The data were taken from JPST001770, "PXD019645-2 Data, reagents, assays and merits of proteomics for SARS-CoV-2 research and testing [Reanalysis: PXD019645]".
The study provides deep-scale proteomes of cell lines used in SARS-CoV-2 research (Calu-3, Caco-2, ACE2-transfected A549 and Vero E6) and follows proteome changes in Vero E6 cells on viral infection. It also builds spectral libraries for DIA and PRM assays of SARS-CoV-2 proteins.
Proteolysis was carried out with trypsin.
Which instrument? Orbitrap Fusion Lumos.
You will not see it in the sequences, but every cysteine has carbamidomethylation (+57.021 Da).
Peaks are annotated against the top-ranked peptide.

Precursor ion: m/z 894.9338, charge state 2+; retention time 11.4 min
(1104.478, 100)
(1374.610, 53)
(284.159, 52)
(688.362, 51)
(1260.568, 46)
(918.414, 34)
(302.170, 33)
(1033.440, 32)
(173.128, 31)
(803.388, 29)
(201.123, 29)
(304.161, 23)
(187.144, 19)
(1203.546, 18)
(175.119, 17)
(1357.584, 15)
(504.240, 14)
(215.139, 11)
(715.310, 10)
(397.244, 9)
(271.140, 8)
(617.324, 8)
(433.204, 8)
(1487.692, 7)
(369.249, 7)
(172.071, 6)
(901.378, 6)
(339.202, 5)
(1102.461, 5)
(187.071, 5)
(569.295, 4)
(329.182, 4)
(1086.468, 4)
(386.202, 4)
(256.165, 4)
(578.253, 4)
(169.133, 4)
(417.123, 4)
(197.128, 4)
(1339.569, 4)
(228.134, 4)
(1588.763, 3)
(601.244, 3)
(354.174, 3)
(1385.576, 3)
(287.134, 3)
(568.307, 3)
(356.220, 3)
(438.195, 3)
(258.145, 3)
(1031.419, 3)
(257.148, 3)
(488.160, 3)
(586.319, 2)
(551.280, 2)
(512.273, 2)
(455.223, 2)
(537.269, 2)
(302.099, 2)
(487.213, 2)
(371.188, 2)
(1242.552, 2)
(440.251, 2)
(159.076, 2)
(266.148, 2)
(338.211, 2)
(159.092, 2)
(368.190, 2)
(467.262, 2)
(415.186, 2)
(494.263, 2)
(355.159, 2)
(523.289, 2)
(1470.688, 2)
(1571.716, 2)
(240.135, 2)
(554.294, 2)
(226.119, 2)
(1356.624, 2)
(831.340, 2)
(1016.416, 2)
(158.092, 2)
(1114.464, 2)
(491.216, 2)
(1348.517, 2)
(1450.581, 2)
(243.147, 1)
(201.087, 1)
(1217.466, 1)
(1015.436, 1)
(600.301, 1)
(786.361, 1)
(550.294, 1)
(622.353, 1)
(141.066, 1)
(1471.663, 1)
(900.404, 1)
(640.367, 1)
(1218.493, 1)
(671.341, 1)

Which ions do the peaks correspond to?
175.119,y1 +R
304.161,y2 +E
433.204,y3 +E
504.240,y4 +A
617.324,y5 +L
688.362,y6 +A
803.388,y7 +D
918.414,y8 +D
1033.440,y9 +D
1104.478,y10 +A
1203.546,y11 +V
1260.568,y12 +G
1374.610,y13 +N
1487.692,y14 +I
201.123,b2 +SL
302.170,b3 +T
586.319,b6 +ING
158.092,y1-NH3
287.134,y2-NH3
487.213,y4-NH3
600.301,y5-NH3
671.341,y6-NH3
786.361,y7-NH3
900.404,y8-H2O
1015.436,y9-H2O
1016.416,y9-NH3
1086.468,y10-H2O
1242.552,y12-H2O
1357.584,y13-NH3
1571.716,y15-NH3
284.159,b3-H2O
397.244,b4-H2O
512.273,b5-NH3
568.307,b6-H2O
569.295,b6-NH3
173.128,a2
159.076,int AD-CO
172.071,int NG
187.071,int AD
187.144,int LT-CO
197.128,int LT-H2O
201.087,int AE
215.139,int LT
228.134,int IN
256.165,int ALA
271.140,int NGV
302.099,int ADD
329.182,int TIN
386.202,int TING
417.123,int ADDD

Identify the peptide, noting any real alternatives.
SLTINGVADDDALAEER (near certain)

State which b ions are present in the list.
b2, b3 and b6.

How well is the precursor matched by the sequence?
That is an error of -0.4 ppm, since the calculated m/z is 894.9341.